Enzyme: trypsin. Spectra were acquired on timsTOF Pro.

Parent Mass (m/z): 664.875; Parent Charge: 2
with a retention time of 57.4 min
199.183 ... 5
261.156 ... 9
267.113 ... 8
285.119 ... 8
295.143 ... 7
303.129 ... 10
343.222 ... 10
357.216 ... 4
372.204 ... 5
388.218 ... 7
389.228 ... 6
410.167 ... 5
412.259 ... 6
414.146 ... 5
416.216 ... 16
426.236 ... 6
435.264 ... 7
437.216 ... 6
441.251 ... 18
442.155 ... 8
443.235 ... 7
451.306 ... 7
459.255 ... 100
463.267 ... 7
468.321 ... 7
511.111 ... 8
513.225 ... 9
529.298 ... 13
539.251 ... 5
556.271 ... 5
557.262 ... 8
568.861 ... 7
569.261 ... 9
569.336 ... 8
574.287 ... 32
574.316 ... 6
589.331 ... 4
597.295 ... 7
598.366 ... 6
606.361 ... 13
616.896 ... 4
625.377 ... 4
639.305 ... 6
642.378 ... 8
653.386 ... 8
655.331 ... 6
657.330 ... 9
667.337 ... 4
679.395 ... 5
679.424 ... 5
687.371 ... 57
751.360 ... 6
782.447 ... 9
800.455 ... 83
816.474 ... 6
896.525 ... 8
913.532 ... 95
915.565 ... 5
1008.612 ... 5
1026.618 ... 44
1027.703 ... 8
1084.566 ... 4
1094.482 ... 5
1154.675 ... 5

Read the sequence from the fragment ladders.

The precursor at m/z 664.875, charge 2+, has a neutral mass of 1327.735 Da.

Reading from the C-terminal end, the y series starts at water plus a proton (19.018):
y2 261.156: +242.138 = possibly E + L/I, or K + N
y4 459.255: +198.099 = possibly P + T
y5 574.287: +115.032 = D
y6 687.371: +113.084 = L/I
y7 800.455: +113.084 = L/I
y8 913.532: +113.077 = L/I
y9 1026.618: +113.086 = L/I
y10 1154.675: +128.057 = Q
MH+ minus the last y ion: 174.07 = maybe S + S

The b series goes from the N-terminus, and its starting value is a proton (1.007):
b? 303.129: +302.122 = a gap, not read here
b? 416.216: +113.087 = L/I
b? 529.298: +113.082 = L/I
b? 642.378: +113.080 = L/I

Result: [174.07 Da]QLLLLD[198.099 Da][242.138 Da], incomplete where a mass is shown. Any L could be I.

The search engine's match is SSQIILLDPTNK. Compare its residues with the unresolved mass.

Gap 174.07 -> SS (174.064)
Gap 198.099 -> PT (198.100)
Gap 242.138 -> NK (242.138)
Peptide mass: 1327.735 Da (calculated).

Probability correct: 99%
Marked peaks: y2+ (261.156), y4+ (459.255), y5+ (574.287), y6+ (687.371), y7+ (800.455), y8+ (913.532), y9+ (1026.618), y10+ (1154.675), b3+ (303.129), b4+ (416.216), b5+ (529.298), b6+ (642.378), y4-H2O+ (441.251), y5-H2O+ (556.271), y5-NH3+ (557.262), y7-H2O+ (782.447), y8-NH3+ (896.525), y9-H2O+ (1008.612), y10-NH3++ (569.336), b3-H2O+ (285.119), a4+ (388.218), int QIIL (468.321)